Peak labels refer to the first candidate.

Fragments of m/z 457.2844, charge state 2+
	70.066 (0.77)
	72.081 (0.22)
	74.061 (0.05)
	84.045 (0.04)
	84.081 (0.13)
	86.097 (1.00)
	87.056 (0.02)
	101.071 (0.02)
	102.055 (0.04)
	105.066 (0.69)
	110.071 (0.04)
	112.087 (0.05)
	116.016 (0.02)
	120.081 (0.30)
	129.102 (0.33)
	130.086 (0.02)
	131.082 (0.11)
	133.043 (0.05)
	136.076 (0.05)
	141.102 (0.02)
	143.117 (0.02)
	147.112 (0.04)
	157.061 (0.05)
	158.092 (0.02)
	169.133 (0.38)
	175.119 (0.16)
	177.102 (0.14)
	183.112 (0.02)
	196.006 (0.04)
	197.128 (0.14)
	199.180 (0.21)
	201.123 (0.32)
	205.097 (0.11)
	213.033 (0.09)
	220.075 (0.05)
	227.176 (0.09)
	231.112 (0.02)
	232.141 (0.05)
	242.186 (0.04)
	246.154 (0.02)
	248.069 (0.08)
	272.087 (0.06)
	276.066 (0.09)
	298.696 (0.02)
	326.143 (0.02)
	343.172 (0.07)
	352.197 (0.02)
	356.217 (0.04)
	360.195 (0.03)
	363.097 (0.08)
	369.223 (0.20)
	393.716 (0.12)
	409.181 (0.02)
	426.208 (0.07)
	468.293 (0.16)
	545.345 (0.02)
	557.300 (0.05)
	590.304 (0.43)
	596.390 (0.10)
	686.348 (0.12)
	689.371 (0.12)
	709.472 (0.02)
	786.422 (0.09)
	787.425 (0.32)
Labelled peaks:
imm(P)	70.066
imm(V)	72.081
imm(K-NH3)	84.081
imm(L/I)	86.097
imm(R-NH3)	112.087
imm(F)	120.081
y1-NH3	158.092
y1	175.119
a2	177.102
b2	205.097
y5++	298.696
y3-NH3	352.197
y3	369.223
y4	468.293
b5	545.345
y5	596.390
y6	709.472
Peptide: GFLKVPPR
Estimated confidence: leaning, 65%
Also possible: something else (doubtful, 35%)

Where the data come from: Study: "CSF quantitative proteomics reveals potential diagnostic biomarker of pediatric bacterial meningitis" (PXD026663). Organism of origin: Homo sapiens. Recorded for this sample: material: cerebrospinal fluid. enzyme=trypsin. Instrument | Q Exactive. The peak lists were processed by MaxQuant, which moves fragments of known charge to their 1+ m/z.